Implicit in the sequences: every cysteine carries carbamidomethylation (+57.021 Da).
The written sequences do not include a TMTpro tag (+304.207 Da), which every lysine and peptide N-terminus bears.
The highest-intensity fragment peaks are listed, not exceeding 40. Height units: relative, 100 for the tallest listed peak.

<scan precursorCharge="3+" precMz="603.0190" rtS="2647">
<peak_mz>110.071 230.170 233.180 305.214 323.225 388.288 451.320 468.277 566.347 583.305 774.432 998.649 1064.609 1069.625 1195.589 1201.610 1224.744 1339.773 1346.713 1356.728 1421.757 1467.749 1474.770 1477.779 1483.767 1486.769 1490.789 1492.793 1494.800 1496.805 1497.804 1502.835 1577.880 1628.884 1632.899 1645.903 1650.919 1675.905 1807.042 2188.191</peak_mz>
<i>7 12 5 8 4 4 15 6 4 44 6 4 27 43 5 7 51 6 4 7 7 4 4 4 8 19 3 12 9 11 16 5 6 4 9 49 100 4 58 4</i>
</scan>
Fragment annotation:
- 451.320: y1+
- 566.347: y2+
- 998.649: y3+
- 1224.744: y5+
- 1339.773: y6+
- 468.277: b1+
- 583.305: b2+
- 1356.728: b6+
- 1807.042: p+
- 774.432: int(DPEK)
- 305.214: cleaved tag
Peptide: YDPEKDK (confident, 99%)
Formula: C63[13C]21H134N12[15N]6O24
Monoisotopic mass: 1806.0345 Da
Precursor mass error: +0.4 ppm
Intensity explained: 34%
Bond coverage: 5 of 6
Protein: Shisa family member 6 (Shisa6, A0A8I6AEE6)
Organism: Rattus norvegicus
Observed mass: 1806.035 Da
Residues whose order the peaks leave open: P3-E4

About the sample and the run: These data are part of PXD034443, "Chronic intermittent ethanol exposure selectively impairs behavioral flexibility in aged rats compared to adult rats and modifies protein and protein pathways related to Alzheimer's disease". Species of origin: Rattus norvegicus. Recorded for this sample: material: hippocampus; time: young adult (8 weeks old at start); tmt mix: ethanol gavage and water gavage rats; fraction: 2. Digest: trypsin. The spectra were recorded on Q Exactive HF.